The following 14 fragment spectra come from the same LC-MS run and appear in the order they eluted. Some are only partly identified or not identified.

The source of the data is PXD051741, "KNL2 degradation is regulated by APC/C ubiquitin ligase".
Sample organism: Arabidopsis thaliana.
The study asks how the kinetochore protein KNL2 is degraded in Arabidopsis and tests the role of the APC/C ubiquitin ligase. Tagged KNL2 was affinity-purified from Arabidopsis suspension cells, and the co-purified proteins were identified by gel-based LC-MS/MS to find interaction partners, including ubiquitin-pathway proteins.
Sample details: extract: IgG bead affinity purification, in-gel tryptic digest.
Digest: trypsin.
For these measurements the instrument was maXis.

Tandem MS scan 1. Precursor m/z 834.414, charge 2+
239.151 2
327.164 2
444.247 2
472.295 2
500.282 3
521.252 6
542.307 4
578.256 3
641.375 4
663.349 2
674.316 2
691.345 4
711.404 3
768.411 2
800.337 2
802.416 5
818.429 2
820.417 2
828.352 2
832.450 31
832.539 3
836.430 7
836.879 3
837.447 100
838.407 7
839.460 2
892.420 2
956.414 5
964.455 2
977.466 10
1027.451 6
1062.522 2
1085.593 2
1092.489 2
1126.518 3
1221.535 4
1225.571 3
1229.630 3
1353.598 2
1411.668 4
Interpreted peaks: 828.352 (y6), 956.414 (y8 +GA), 1027.451 (y9 +A), 1126.518 (y10 +V), 1225.571 (y11 +V), 1411.668 (y12 +W), 542.307 (b4), 641.375 (b5 +V), 892.420 (y8-CH4SO), 1062.522 (y10-CH4SO), 239.151 (b2-H2O), 802.416 (precursor-CH4SO^2)
Sequence: KQWVVAGADDM(+15.99)YIR (prob. 90%)
Explained intensity: 16%; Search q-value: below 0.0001

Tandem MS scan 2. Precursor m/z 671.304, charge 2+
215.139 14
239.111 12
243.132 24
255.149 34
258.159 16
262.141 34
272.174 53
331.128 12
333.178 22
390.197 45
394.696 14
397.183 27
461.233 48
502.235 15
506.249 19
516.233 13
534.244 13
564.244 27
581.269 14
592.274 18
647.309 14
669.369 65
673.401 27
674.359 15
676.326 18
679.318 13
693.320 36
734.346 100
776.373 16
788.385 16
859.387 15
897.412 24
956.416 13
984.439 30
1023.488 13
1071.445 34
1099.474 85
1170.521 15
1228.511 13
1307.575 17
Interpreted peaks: 564.244 (y4), 734.346 (y6 +GI), 897.412 (y7 +Y), 984.439 (y8 +S), 1099.474 (y9 +D), 1228.511 (y10 +E), 243.132 (b2 +IE), 215.139 (a2)
Sequence: IEDSYGIEMER (prob. 99%)
Explained intensity: 30%; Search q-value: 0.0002

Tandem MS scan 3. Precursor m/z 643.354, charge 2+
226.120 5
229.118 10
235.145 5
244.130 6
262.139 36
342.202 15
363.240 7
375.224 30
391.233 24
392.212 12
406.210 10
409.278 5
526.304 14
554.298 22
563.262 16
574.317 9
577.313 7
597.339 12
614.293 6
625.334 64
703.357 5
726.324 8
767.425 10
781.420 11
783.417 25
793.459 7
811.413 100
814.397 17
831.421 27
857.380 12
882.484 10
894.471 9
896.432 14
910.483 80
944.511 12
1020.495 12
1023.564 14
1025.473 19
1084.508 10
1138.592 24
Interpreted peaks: 574.317 (y5), 703.357 (y6 +E), 831.421 (y7 +Q), 944.511 (y8 +I), 229.118 (b2 +ID), 342.202 (b3 +L), 814.397 (y7-NH3)
Sequence: IDLIQENEAIK (prob. 90%)
Explained intensity: 13%; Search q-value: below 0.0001

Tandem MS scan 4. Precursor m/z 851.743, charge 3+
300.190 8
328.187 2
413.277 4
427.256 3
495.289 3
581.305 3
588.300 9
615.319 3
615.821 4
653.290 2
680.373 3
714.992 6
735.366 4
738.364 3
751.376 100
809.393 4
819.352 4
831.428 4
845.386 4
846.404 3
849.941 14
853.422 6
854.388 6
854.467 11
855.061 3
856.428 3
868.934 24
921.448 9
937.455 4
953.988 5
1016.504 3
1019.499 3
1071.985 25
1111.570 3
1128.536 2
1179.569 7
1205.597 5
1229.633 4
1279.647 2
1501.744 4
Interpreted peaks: 1229.633 (y11), 615.319 (y11^2), 738.364 (b6), 937.455 (b8 +AQ), 615.821 (y11^2 isotope)
Sequence: VVC(+57.02)HELAQASNDPEESAIDELVK (prob. 60%) or another sequence or form (prob. 40%)
Likely interfering peptide: VVPQAGQVWFPDSAAK (2+), giving 588.300 (y6), 680.373 (b7), 735.366 (y7), 921.448 (y8), 1205.597 (y11), 1501.744 (y14)

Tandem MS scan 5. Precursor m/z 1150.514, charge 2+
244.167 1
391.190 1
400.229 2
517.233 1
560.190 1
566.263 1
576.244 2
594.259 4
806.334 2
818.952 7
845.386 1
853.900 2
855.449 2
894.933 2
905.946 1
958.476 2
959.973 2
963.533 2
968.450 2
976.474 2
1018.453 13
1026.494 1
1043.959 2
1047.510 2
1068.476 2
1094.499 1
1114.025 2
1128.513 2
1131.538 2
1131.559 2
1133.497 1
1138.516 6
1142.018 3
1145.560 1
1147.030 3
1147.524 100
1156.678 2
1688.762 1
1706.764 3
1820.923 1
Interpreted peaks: 391.190 (y3 +SER), 1706.764 (y15), 853.900 (y15^2), 1018.453 (y18^2 +PMT), 594.259 (b5), 806.334 (b7 +PD), 1131.559 (y10-NH3), 1688.762 (y15-H2O), 845.386 (y15-NH3^2), 576.244 (b5-H2O), 566.263 (a5), 1142.018 (precursor-NH3^2)
Sequence: YTPMTPDGEC(+57.02)GEPVYVLSER (prob. 60%) or another sequence or form (prob. 40%)

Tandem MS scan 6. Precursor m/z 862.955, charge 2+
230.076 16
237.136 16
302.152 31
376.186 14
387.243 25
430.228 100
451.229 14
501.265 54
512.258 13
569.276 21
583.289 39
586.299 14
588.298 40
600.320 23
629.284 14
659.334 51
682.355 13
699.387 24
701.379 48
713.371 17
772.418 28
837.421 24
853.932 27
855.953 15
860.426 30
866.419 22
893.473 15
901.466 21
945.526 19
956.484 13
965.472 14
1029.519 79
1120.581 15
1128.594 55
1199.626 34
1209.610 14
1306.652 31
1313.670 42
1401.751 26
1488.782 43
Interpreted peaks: 945.526 (y8), 1488.782 (y13), 237.136 (b2 +HV), 451.229 (b4 +VD), 893.473 (b8)
Sequence: HVVDLSELIQESVEK (prob. 90%)
Explained intensity: 9%; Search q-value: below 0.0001

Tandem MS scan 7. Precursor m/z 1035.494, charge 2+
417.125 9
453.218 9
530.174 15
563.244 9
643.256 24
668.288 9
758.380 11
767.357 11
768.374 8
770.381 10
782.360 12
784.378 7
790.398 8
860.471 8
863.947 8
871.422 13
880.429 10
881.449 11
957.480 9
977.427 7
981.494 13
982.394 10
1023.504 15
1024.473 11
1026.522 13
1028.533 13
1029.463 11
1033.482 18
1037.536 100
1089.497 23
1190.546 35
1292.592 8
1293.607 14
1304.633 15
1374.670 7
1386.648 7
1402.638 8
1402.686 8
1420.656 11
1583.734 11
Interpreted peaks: 770.381 (y6), 1089.497 (y9 +GFD), 1190.546 (y10 +T), 1402.686 (y12 +VI), 668.288 (b5), 767.357 (b6 +V), 880.429 (b7 +I), 981.494 (b8 +T), 871.422 (y15-H2O^2)
Sequence: YFVEEVITGFDETDLHR (prob. 90%)
Explained intensity: 24%; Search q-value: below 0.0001

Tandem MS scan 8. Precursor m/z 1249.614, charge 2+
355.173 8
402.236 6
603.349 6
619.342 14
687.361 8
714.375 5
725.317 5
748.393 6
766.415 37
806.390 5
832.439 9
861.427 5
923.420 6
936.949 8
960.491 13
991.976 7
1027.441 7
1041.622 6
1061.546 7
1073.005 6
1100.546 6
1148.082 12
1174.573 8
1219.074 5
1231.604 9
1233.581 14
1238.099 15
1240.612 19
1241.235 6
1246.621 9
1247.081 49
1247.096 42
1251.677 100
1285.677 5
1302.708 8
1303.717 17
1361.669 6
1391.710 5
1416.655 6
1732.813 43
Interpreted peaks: 402.236 (y4), 832.439 (y7 +PFW), 960.491 (y9 +GA), 1061.546 (y10 +T), 1391.710 (y14), 1732.813 (y17 +PED), 619.342 (b5), 766.415 (b6 +F), 748.393 (b6-H2O), 1231.604 (b11-H2O), 1240.612 (precursor-H2O^2)
Sequence: QLIYTFPEDAATSTGAPFWSAPK (prob. 90%)
Explained intensity: 30%; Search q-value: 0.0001

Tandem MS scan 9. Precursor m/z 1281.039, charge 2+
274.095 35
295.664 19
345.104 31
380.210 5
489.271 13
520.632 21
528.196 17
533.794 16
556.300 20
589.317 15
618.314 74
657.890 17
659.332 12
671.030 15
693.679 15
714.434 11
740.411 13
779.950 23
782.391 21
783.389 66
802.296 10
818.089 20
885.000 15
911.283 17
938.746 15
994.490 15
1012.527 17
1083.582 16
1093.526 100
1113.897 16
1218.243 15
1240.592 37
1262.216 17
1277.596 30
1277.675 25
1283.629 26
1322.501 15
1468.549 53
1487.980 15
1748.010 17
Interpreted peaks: 1093.526 (y9), 1240.592 (y10 +F), 1468.549 (b12)
Sequence: MTLEDDADEDWFPEEPFEAFK (prob. 60%) or another sequence or form (prob. 40%)

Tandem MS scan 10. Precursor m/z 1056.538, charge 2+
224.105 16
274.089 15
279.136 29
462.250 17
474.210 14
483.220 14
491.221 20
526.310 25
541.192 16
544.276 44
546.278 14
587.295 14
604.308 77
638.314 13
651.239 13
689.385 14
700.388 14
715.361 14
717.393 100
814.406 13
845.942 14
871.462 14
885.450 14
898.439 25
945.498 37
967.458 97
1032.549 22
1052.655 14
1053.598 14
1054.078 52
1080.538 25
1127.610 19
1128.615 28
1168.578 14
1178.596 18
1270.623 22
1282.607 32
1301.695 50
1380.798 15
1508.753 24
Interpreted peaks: 638.314 (y5), 967.458 (y8 +PTM), 1080.538 (y9 +I), 1282.607 (y11 +DS), 1508.753 (y13 +LL), 491.221 (b4), 604.308 (b5 +L), 717.393 (b6 +L), 945.498 (b8 +LD), 1032.549 (b9 +S), 1127.610 (b10-H2O), 1128.615 (b10-NH3)
Sequence: (-17.03)-QHLELLLDSIPTMFQESK (prob. 90%)
Explained intensity: 47%; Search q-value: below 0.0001

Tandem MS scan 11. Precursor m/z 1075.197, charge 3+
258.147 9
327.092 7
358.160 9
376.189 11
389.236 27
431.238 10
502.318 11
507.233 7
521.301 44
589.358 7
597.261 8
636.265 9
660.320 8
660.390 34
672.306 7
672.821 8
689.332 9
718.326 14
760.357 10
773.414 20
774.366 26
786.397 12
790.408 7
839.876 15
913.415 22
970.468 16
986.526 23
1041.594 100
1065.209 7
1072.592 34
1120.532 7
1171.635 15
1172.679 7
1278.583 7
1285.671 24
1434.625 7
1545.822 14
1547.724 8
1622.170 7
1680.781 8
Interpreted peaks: 389.236 (y3 +LEK), 502.318 (y4 +I), 589.358 (y5 +S), 660.390 (y6 +A), 1041.594 (y10), 521.301 (y10^2), 1285.671 (y12 +DE), 1545.822 (y14 +FL), 773.414 (y14^2), 786.397 (b7), 986.526 (b9 +SI), 1434.625 (b12 +C(+57.02)QC(+57.02)), 1547.724 (b13 +L), 258.147 (y2-H2O), 358.160 (internal LDE), 376.189 (internal FLD)
Sequence: LPSPDYLSIC(+57.02)QC(+57.02)LMFLDEPQGVASILEK (prob. 90%)
Explained intensity: 57%; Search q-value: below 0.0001

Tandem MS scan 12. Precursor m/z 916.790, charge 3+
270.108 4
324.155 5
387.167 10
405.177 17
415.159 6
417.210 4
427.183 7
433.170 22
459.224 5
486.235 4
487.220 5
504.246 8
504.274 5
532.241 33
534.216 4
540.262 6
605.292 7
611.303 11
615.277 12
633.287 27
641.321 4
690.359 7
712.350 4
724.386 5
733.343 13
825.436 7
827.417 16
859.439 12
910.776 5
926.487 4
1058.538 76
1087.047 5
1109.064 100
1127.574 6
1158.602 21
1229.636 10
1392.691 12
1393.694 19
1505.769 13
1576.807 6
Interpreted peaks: 504.274 (y4), 690.359 (y5 +W), 827.417 (y6 +H), 926.487 (y7 +V), 1229.636 (y10 +TTT), 1392.691 (y11 +Y), 1505.769 (y12 +I), 1576.807 (y13 +A), 1058.538 (y18^2), 1109.064 (y19^2 +T), 1158.602 (y20^2 +V), 859.439 (y22^3 +PY), 270.108 (b3 +DGP), 433.170 (b4 +Y), 532.241 (b5 +V), 633.287 (b6 +T), 415.159 (b4-H2O), 615.277 (b6-H2O), 405.177 (a4), 504.246 (a5), 605.292 (a6), 910.776 (precursor-H2O^3), 417.210 (internal GPYV), 427.183 (internal PEEA), 611.303 (internal PEEALA), 1393.694 (y11 isotope)
Sequence: DGPYVTPEEALAIYTTTVHWLESR (prob. 99%)
Explained intensity: 85%; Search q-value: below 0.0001

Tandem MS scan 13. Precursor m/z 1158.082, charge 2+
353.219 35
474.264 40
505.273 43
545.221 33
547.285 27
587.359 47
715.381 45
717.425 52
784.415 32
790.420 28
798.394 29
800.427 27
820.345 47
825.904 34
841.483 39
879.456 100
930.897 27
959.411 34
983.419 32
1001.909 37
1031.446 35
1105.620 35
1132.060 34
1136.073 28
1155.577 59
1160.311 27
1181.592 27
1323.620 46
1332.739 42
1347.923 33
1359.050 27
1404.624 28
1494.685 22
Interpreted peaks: 474.264 (y4), 587.359 (y5 +L), 879.456 (y7 +YE), 1105.620 (y9 +LL), 1332.739 (y11 +QV), 545.221 (b6), 820.345 (b8 +QF), 983.419 (b9 +Y), 1323.620 (b12 +QVL)
Sequence: DGVSEGQFYQVLLYELDAIR (prob. 90%)
Explained intensity: 34%; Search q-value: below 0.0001

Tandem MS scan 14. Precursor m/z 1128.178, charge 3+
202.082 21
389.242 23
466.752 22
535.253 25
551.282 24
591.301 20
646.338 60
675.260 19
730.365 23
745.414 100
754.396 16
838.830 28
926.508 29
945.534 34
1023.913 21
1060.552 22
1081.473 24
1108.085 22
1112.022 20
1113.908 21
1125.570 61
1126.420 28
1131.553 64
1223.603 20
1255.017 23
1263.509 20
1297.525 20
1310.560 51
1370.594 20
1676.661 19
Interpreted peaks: 389.242 (y3 +EIK), 646.338 (y5 +QE), 745.414 (y6 +V), 945.534 (y8 +SI), 1060.552 (y9 +D), 1223.603 (y10 +Y)
Sequence: M(+15.99)NATNDPEDC(+57.02)APTELLEEIYDSIVQEEIK (prob. 60%) or another sequence or form (prob. 40%)